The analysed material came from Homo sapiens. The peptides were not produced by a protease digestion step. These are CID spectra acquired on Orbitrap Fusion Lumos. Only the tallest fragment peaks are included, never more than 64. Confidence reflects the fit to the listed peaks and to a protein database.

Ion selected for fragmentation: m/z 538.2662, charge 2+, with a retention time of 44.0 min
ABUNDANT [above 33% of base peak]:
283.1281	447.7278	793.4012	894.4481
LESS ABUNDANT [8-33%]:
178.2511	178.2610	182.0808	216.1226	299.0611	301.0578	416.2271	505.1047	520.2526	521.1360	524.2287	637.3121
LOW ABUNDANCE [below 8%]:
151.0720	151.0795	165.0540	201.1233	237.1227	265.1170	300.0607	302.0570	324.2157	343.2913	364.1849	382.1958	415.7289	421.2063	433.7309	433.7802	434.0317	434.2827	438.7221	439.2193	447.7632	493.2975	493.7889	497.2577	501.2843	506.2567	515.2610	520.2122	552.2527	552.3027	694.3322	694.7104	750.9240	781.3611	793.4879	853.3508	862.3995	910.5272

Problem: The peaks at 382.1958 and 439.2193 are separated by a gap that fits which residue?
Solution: Taking the difference yields 57.0235, in agreement with glycine (G), residue mass 57.0215.

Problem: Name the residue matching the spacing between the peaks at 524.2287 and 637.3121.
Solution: For a gap of 113.0834, the match is leucine or isoleucine (L/I), with residue mass 113.0841.

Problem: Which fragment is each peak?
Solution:
182.08: y1
201.12: int. VT
265.12: y2-H2O
283.13: y2
364.18: y3-H2O
382.20: y3
421.21: y4-H2O
438.72: b8-H2O++
439.22: y4
447.73: b8++
524.23: b4
552.30: y5
637.31: b5
694.33: b6
793.40: b7
862.40: y7
894.45: b8

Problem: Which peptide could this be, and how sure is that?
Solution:
#1 GRYM[+15.9949]IGVTY: 0.99